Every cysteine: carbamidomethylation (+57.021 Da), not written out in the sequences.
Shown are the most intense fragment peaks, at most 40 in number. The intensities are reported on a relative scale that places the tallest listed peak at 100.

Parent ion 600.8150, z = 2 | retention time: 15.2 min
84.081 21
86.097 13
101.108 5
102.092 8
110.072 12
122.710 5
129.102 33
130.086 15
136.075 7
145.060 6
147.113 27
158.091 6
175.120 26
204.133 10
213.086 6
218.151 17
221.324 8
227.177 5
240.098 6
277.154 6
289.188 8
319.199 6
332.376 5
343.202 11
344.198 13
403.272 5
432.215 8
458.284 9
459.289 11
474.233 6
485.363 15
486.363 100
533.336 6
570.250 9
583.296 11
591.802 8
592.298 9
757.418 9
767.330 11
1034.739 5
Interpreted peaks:
147.11 → y1
218.15 → y2
319.20 → y3
533.34 → y5
757.42 → y7
129.10 → y1-H2O
130.09 → y1-NH3
240.10 → b2-H2O
591.80 → parent-H2O++
592.30 → parent-NH3++
84.08 → imm. K-NH3
86.10 → imm. L/I
101.11 → imm. K
110.07 → imm. H
Interpretation: QESVSHTLTAK (confidence 99%)
Modifications: none
Theoretical neutral mass: 1199.6146 Da
Explained intensity: 37%
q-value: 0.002
Taxon: Streptococcus pneumoniae
Observed mass: 1199.615 Da
Residues whose order the peaks leave open: Q1-V4, S5-H6, T7-L8

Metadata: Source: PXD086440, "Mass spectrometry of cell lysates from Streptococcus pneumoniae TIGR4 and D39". The study's record names Streptococcus pneumoniae TIGR4 and Streptococcus pneumoniae D39. The proteins had been digested by trypsin. Spectra from Q Exactive HF.